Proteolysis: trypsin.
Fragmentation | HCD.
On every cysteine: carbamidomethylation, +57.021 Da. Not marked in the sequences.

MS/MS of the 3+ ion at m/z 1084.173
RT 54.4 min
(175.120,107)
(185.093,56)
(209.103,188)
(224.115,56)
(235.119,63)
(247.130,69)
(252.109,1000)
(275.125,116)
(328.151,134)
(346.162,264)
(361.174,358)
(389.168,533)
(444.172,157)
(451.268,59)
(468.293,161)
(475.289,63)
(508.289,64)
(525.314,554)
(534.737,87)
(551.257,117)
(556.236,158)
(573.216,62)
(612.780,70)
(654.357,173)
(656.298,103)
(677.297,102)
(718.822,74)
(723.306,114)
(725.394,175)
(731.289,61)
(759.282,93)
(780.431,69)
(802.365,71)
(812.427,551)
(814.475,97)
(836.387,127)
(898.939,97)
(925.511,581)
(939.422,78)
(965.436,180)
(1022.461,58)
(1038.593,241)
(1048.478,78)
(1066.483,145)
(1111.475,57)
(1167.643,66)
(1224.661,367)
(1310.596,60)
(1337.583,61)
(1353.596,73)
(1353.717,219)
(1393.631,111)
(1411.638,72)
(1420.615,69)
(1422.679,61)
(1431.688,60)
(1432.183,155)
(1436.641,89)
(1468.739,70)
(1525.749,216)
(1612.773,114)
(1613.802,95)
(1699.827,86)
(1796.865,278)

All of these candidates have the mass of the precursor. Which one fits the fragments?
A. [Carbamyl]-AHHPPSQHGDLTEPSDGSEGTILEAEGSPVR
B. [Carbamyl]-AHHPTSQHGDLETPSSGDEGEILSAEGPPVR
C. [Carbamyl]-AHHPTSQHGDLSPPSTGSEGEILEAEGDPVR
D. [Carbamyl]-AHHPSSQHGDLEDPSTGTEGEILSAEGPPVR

Chosen: B ([Carbamyl]-AHHPTSQHGDLETPSSGDEGEILSAEGPPVR). Matches among the b and y ions: 4 for A, 27 for B, 10 for C and 16 for D.

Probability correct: 99%
Fragment assignments: 252.11 b2 | 925.51 y9 | 525.31 y5 | 812.43 y8 | 389.17 b3 | 1224.66 y12 | 361.17 a3 | 1796.87 y18 | 1038.59 y10 | 1353.72 y13 | 1525.75 y15 | 725.39 y7 | 654.36 y6 | 468.29 y4 | 556.24 b10(2+) | 444.17 internal PSSGD | 1432.18 y28(2+) isotope | 328.15 internal ETP | 551.26 internal PTSQH | 275.13 internal HH | 1612.77 y16 | 175.12 y1 | 656.30 b6-H2O | 677.30 b12(2+) | 898.94 y18(2+) | 1436.64 b13-H2O | 1699.83 y17 | 939.42 b8 | 718.82 b13-H2O(2+) | 1353.60 b12 | 802.37 b7 | 1468.74 y14 | 612.78 b11(2+) | 247.13 internal HH-CO | 1167.64 y11 | 508.29 y5-NH3 | 235.12 internal HP | 573.22 internal PSSGDE | 1422.68 y28-H2O(2+) | 1431.69 y28(2+) | 451.27 y4-NH3 | 1111.48 b10 | 224.12 a2 | 185.09 internal PS